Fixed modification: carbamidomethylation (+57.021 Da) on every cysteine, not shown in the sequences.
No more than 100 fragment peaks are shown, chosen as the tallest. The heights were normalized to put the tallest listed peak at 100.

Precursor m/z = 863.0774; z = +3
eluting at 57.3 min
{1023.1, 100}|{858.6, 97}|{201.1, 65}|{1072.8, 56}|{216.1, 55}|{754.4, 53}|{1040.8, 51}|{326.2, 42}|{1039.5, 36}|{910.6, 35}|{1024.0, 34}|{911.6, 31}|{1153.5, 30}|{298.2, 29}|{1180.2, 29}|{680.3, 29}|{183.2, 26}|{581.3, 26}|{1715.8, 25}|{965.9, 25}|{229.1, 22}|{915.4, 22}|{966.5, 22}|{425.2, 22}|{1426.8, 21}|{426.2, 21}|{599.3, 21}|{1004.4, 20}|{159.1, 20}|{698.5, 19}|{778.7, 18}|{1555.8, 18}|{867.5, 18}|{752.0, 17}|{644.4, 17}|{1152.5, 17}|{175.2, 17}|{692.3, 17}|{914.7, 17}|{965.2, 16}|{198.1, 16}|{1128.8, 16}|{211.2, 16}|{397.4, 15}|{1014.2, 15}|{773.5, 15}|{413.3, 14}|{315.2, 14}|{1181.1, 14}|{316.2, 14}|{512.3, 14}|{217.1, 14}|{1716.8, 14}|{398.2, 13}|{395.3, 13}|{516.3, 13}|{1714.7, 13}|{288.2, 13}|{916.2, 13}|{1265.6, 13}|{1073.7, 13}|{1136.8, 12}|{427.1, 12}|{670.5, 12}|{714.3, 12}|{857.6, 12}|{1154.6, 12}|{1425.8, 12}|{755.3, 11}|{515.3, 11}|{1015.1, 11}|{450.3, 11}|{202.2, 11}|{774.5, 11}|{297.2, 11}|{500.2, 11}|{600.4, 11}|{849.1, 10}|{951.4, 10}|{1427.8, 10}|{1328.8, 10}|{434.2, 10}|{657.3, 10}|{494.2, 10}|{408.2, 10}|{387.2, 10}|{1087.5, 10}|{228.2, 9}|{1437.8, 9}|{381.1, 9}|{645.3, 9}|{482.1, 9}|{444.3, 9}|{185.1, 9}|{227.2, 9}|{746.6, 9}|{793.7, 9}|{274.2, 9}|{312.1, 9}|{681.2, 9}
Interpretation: EVSQVDTICECLLEHEEQ[Deamidated]VLR (unlikely) / EVSQVDTICECLLEHEEQVLR at M+1 (unlikely)
Either deamidation, or the instrument picked a heavier isotope.
Neutral mass: 2586.210 Da
Peak annotations for the first candidate: 175.2 y1 | 201.1 a2 | 211.2 b2-H2O | 229.1 b2 | 288.2 y2 | 298.2 b3-H2O | 387.2 y3 | 444.3 b4 | 515.3 a5 | 516.3 y4 | 581.3 b10++ | 778.7 y12++ | 858.6 y13++ | 1023.1 y16++ | 1040.8 y8 | 1072.8 y17++ | 1136.8 y18++ | 1153.5 y9 | 1154.6 y9 M+1 | 1180.2 y19++ | 1426.8 y11 | 1427.8 y11 M+1 | 1555.8 y12 | 1715.8 y13 | 1716.8 y13 M+1

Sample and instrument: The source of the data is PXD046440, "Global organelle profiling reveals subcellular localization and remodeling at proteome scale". The study covers Homo sapiens and Human coronavirus OC43. Sample conditions: strain: HEK293; material: cells. Enzymatic digestion was performed using trypsin. Precursors were fragmented using HCD; instrument: Orbitrap Fusion Lumos. Low-resolution MS/MS; allow 0.5 m/z on fragment masses.